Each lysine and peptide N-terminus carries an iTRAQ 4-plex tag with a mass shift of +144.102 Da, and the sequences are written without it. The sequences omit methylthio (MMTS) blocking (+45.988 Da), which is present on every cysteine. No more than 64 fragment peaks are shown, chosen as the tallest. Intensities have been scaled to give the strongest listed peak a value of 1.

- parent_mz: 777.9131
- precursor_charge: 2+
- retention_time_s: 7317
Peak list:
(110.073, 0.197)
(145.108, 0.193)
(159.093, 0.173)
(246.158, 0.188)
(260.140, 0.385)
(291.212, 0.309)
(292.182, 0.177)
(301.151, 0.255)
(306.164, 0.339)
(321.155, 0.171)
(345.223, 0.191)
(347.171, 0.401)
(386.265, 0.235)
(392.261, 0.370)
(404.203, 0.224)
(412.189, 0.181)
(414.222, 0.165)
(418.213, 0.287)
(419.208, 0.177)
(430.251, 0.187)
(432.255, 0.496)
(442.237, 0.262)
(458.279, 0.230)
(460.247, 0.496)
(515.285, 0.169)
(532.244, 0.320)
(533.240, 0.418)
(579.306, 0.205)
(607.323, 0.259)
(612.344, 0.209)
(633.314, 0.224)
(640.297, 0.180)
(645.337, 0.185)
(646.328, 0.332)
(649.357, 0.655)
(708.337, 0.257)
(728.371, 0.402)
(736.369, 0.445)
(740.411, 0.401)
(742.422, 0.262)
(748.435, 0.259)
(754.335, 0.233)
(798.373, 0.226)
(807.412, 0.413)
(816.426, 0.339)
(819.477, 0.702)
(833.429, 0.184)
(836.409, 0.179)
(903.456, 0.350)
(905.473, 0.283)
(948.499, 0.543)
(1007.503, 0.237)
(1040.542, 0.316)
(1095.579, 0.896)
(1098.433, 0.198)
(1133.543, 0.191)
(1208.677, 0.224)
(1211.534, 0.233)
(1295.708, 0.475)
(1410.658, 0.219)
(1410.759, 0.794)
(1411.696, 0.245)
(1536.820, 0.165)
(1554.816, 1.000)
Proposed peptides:
- DSLFEAVPLTYR (0.99)
Mods: only the fixed ones
Elemental formula: C69[13C]3H111N16[15N]O21
Theoretical neutral mass: 1553.8211 Da
Precursor mass error: -6.1 ppm
Matched intensity: 35%
Backbone bonds with an ion: 7 of 11
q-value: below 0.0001
Taxon: Acidithiobacillus ferrooxidans
Precursor neutral mass: 1553.812 Da
Order taken from the database: P8-R12
Marked peaks:
1095.579: y9
819.477: y7
649.357: y5
948.499: y8
432.255: a3
460.247: b3
1295.708: y11
736.369: b5
807.412: b6
347.171: b2
260.140: b1
442.237: b3-H2O
748.435: y6
607.323: b4
1208.677: y10
321.155: y2-NH3

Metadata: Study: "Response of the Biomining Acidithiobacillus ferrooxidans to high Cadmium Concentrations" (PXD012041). The sample originates from Acidithiobacillus ferrooxidans ATCC 53993. The sample: strain: ATCC 53993; material: cells; itraq mix: control (114), adapted to 100 mM CdSO4 (115), 60 min shock in 75 mM CdSO4 (116). Enzymatic digestion was performed using trypsin. MS/MS acquired on TripleTOF 5600.